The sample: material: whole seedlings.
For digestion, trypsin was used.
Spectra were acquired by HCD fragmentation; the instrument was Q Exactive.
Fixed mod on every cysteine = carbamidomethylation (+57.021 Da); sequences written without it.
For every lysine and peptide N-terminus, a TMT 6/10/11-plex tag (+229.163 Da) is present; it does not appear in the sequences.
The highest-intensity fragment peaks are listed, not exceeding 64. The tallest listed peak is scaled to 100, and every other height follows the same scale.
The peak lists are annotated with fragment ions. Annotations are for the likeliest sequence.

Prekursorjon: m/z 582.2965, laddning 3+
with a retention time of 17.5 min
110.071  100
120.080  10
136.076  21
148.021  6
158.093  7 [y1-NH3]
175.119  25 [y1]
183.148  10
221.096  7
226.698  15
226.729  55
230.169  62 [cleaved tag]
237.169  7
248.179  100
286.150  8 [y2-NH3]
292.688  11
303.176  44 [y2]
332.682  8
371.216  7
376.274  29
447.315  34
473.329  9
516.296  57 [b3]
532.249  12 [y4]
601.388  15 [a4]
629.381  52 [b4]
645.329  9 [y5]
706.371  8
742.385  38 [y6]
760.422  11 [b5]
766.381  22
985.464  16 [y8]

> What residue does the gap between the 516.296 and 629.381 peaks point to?
Difference 113.085, in line with leucine or isoleucine (L/I) (residue mass 113.084).

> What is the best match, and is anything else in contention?
ASQLMNEPLNDQR
Est. probability: 99%